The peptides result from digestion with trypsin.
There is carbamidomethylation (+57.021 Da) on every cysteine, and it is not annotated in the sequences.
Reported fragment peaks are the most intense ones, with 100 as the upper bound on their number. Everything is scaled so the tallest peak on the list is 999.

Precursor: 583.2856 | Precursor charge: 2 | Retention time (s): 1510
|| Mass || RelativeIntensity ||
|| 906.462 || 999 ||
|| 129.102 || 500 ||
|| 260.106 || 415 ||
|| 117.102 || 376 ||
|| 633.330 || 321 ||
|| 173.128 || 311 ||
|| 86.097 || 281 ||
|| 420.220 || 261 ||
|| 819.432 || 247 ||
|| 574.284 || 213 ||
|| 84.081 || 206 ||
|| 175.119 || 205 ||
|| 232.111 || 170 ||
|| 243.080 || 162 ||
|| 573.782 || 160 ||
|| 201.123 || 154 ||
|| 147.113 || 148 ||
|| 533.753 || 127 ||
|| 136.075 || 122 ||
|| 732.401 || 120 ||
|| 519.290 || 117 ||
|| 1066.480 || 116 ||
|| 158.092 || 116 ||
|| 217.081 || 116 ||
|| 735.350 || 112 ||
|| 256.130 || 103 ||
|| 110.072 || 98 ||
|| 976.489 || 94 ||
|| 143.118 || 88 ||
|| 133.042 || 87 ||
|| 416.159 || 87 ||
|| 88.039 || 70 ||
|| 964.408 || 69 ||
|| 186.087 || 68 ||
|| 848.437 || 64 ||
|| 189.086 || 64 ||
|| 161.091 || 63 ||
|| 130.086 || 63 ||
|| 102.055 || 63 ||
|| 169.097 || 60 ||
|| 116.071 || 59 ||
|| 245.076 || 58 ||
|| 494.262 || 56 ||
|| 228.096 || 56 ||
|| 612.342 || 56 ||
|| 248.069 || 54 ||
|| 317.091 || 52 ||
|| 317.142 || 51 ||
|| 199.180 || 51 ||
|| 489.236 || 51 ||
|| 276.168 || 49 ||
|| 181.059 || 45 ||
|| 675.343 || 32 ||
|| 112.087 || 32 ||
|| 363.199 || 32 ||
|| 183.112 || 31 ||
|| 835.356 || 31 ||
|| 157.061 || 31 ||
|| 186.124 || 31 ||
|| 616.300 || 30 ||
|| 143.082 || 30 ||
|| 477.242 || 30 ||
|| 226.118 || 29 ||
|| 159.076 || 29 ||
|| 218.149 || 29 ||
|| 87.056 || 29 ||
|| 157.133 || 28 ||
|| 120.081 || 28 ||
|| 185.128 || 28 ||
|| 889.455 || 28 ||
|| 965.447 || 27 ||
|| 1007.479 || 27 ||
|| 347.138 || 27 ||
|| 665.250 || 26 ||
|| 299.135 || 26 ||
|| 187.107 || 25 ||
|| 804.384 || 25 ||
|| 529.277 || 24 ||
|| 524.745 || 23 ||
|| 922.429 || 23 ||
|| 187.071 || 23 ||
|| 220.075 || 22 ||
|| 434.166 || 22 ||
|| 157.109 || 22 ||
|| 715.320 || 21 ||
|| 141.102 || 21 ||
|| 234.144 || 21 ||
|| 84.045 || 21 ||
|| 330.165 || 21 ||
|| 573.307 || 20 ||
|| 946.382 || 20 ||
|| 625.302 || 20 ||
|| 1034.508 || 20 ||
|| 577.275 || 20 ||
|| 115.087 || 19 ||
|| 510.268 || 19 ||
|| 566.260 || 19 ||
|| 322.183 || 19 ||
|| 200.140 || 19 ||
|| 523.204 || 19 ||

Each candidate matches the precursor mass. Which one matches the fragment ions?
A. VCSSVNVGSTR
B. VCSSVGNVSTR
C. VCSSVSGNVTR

Candidate A, VCSSVNVGSTR. Ion types: b and y; matched: 14 for A, 12 for B and 11 for C.

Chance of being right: 99%
Assignments: imm N 87.056, imm R-NH3 112.087, imm C(cam) 133.042, y1-H2O 157.109, y1-NH3 158.092, internal ST-CO 161.091, internal SV-H2O 169.097, y1 175.119, internal SV 187.107, internal ST 189.086, internal CS-CO 220.075, a2 232.111, internal CS 248.069, b2 260.106, y2 276.168, b3 347.138, y3 363.199, b4-H2O 416.159, y4 420.220, b4 434.166, y5 519.290, y10-H2O^2 524.745, y10^2 533.753, precursor-H2O^2 574.284, y6-NH3 616.300, y6 633.330, y7 732.401, y8 819.432, y9 906.462, y10 1066.480